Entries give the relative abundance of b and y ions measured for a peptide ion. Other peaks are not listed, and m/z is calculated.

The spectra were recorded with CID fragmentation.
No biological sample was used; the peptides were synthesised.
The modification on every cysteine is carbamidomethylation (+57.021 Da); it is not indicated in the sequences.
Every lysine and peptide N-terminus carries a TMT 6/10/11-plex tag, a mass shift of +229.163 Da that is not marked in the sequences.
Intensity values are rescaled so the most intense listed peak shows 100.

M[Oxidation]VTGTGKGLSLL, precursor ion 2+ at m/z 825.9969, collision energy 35
377.206(15) b1|476.274(9) b2|575.339(18) b7²⁺|577.322(10) b3|588.363(2) y10²⁺|603.849(13) b8²⁺
634.343(4) b4|637.898(2) y11²⁺|660.391(42) b9²⁺|703.908(75) b10²⁺|735.391(10) b5|760.450(100) b11²⁺
792.412(8) b6|859.581(5) y6|916.603(19) y7|1017.651(9) y8|1074.672(33) y9|1149.670(2) b7
1175.720(38) y10|1274.788(27) y11

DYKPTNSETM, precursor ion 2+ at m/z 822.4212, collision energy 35
345.197(18) b1|508.260(3) b2|532.313(5) b5²⁺|581.224(1) y5|589.335(24) b6²⁺|632.851(14) b7²⁺
682.271(3) y6|697.372(100) b8²⁺|747.896(61) b9²⁺|779.324(14) y7|865.518(28) b3|1063.619(3) b5
1136.582(7) y8|1177.662(2) b6|1264.694(1) b7|1299.645(19) y9|1393.736(2) b8

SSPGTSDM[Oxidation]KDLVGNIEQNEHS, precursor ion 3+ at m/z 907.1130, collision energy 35
404.234(12) b2|486.194(4) y4|501.287(4) b3|614.253(12) y5|659.356(12) b5|683.358(8) b9²⁺
740.871(46) b10²⁺|743.295(12) y6|746.388(4) b6|797.413(54) b11²⁺|846.948(69) b12²⁺|856.380(23) y7
861.415(62) b7|875.458(38) b13²⁺|929.962(31) y14²⁺|932.480(19) b14²⁺|970.422(8) y8|987.475(8) y15²⁺
989.022(35) b15²⁺|1027.444(27) y9|1053.543(50) b16²⁺|1110.026(4) y18²⁺|1117.572(31) b17²⁺|1126.512(23) y10
1158.552(12) y19²⁺|1174.594(31) b18²⁺|1239.596(100) y11

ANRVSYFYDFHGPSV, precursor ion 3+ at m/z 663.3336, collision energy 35
286.179(1) b3²⁺|301.207(1) b1|302.171(5) y3|359.193(6) y4|379.230(1) b5²⁺|460.761(1) b6²⁺
496.251(4) y5|534.743(7) y9²⁺|615.827(7) b8²⁺|616.275(3) y10²⁺|643.320(15) y6|673.341(100) b9²⁺
746.875(44) b10²⁺|758.347(1) y7|815.404(53) b11²⁺|843.915(46) b12²⁺|921.410(2) y8|1068.479(1) y9
1345.674(2) b9|1492.742(3) b10

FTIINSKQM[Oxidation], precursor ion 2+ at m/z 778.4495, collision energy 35
377.239(14) b1|478.286(14) b2|591.370(29) b3|631.897(29) b7²⁺|695.927(100) b8²⁺|704.454(43) b4
738.402(29) y4|852.445(14) y5|965.529(14) y6|1179.661(14) y8

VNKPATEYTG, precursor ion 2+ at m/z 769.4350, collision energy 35
329.239(8) b1|443.282(5) b2|484.818(17) b5²⁺|535.342(24) b6²⁺|570.241(1) y5|599.863(100) b7²⁺
641.278(1) y6|681.395(83) b8²⁺|731.919(56) b9²⁺|738.330(26) y7|800.539(22) b3|968.629(5) b5
1069.677(3) b6|1095.588(4) y8|1198.720(4) b7|1209.631(15) y9|1361.783(1) b8